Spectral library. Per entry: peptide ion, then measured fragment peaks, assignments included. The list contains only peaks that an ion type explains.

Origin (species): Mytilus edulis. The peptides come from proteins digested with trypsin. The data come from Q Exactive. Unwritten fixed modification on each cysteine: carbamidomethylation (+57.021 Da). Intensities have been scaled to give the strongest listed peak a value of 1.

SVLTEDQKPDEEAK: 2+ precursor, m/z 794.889
688.31 [1.00] y6
159.11 [0.51] a2
187.11 [0.49] b2
1289.58 [0.40] y11
129.10 [0.32] y1-H2O
1059.49 [0.27] y9
1188.53 [0.24] y10
702.34 [0.23] y12++ M+1
218.15 [0.23] y2
701.84 [0.21] y12++
816.41 [0.20] y7
927.44 [0.19] y8-NH3
645.30 [0.17] b6
944.46 [0.16] y8
1402.66 [0.15] y12
215.14 [0.13] internal-LT
459.21 [0.13] y4-NH3
471.17 [0.12] internal-PDEE
476.23 [0.12] y4
147.11 [0.12] y1
300.19 [0.11] b3
786.38 [0.10] parent-NH3++
130.09 [0.10] y1-NH3
670.30 [0.10] y6-H2O
542.20 [0.10] internal-PDEEA
346.12 [0.09] internal-TED
926.46 [0.09] y8-H2O
231.10 [0.06] internal-TE
329.18 [0.06] y3-H2O
401.24 [0.06] b4
785.88 [0.05] parent-H2O++
474.18 [0.05] internal-TEDQ
594.77 [0.05] y10++
187.14 [0.05] internal-LT-CO
213.09 [0.04] internal-PD
342.13 [0.04] internal-PDE
ID confidence: 99%

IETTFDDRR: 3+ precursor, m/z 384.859
86.10 [1.00] immonium L/I
455.72 [0.30] y7++
223.63 [0.29] y3++
166.11 [0.28] y2++
175.12 [0.24] y1
120.08 [0.21] immonium F
520.24 [0.21] y8++
215.14 [0.21] a2
511.24 [0.14] y8-H2O++
331.22 [0.13] y2
691.31 [0.11] y5-NH3
544.25 [0.11] y4-NH3
405.20 [0.10] y6++
102.05 [0.09] immonium E
185.09 [0.08] internal-TT-H2O
112.09 [0.08] immonium R-NH3
203.10 [0.07] internal-TT
84.04 [0.07] immonium E-H2O
314.19 [0.06] y2-NH3
243.13 [0.06] b2
429.22 [0.06] y3-NH3
354.67 [0.06] y5++
792.36 [0.05] y6-NH3
175.11 [0.04] internal-TT-CO
ID confidence: 99%

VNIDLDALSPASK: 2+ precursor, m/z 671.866
402.23 [1.00] y4
214.12 [0.96] b2
129.10 [0.74] y1-H2O
489.27 [0.50] y5
1016.52 [0.46] y10
788.42 [0.42] y8
147.11 [0.35] y1
901.50 [0.23] y9
197.09 [0.23] b2-NH3
130.09 [0.21] y1-NH3
1129.60 [0.21] y11
234.14 [0.18] y2
343.16 [0.17] internal-NID
186.12 [0.13] a2
ID confidence: 99%